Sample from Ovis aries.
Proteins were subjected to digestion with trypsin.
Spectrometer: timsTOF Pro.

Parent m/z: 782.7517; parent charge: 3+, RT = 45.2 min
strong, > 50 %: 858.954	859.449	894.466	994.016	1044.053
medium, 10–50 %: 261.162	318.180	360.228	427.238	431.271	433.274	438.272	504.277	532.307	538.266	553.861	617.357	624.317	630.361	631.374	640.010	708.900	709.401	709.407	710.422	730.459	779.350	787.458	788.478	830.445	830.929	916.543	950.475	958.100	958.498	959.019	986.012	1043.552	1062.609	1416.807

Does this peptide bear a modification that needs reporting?
No, none.

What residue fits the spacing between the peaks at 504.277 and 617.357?
Subtraction gives 113.080, which matches the residue mass of leucine or isoleucine (L/I) (113.084).

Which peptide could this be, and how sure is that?
LFVAQAGGADPEKFQGLISELR
Posterior probability: 0.99
Also possible: n/a

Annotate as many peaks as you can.
504.277 → y4
617.357 → y5
730.459 → y6
787.458 → y7
1062.609 → y9
1416.807 → y12
708.900 → y12(2+)
830.445 → y15(2+)
858.954 → y16(2+)
894.466 → y17(2+)
958.498 → y18(2+)
994.016 → y19(2+)
1043.552 → y20(2+)
261.162 → b2
360.228 → b3
431.271 → b4
630.361 → b6
318.180 → int(FVA)
709.401 → y12(2+) M+1
709.407 → y12(2+) M+1
859.449 → y16(2+) M+1
1044.053 → y20(2+) M+1

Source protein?
Collagen alpha-1(XVIII) chain (JEQ12_001904, A0A836AKD0), residues 659 to 680 (other genes whose proteins hold it: 1).

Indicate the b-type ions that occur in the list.
b2, b3, b4 and b6.